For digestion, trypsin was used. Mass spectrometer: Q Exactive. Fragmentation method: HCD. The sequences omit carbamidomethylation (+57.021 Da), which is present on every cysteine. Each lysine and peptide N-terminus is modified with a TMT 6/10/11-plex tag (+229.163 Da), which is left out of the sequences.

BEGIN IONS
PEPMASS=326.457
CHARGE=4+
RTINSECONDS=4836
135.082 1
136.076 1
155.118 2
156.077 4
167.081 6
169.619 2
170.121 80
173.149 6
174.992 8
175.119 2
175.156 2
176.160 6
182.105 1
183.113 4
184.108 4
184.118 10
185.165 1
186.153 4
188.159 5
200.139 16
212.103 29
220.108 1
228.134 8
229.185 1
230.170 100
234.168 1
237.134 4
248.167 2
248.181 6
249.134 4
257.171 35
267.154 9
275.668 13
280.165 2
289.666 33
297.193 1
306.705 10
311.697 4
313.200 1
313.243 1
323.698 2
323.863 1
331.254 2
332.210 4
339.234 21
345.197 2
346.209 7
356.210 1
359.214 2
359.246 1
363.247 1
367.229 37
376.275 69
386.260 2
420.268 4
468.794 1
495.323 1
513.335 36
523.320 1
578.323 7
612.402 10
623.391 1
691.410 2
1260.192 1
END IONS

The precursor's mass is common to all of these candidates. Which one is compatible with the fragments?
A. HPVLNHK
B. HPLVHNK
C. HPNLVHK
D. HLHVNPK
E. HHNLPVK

Answer: C
Matches (b and y ions) = 7 for A, 5 for B, 14 for C, 4 for D and 4 for E.

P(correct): 99%
Assignments: 184.11 = internal PN-CO; 184.12 = b1^2+; 200.14 = internal NL-CO; 212.10 = internal PN; 228.13 = internal NL; 230.17 = intact tag; 237.13 = internal VH; 257.17 = y2^2+; 289.67 = b3^2+; 306.71 = y3^2+; 339.23 = a1; 346.21 = b4^2+; 359.25 = y1-NH3; 363.25 = y4^2+; 367.23 = b1; 376.28 = y1; 420.27 = y5^2+; 468.79 = y6^2+; 495.32 = y2-H2O; 513.34 = y2; 578.32 = b3; 612.40 = y3; 691.41 = b4